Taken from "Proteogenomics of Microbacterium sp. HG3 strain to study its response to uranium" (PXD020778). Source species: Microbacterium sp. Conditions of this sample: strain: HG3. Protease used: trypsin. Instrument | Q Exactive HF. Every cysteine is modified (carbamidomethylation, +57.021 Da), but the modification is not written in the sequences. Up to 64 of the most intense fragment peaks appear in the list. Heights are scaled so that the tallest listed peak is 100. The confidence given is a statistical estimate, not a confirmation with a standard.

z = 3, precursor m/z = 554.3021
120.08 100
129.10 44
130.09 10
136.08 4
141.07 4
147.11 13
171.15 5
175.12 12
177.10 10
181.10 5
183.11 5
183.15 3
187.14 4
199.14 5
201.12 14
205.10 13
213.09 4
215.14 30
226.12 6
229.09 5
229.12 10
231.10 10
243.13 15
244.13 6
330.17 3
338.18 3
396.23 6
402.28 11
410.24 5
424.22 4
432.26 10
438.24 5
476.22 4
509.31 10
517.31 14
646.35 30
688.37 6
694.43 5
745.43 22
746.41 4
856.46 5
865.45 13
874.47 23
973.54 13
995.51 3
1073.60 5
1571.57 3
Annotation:
mz,ion
147.11,y1 +K
402.28,y3 +RV
517.31,y4 +D
646.35,y5 +E
745.43,y6 +V
874.47,y7 +E
973.54,y8 +V
476.22,b4
688.37,b6 +IV
129.10,y1-H2O
130.09,y1-NH3
856.46,y7-H2O
Possible sequences:
* MDKTIVVEVEDRVK | confident, 99%
Elemental formula: C71H125N19O24S
Theoretical neutral mass: 1659.8866 Da
Intensity explained: 36%
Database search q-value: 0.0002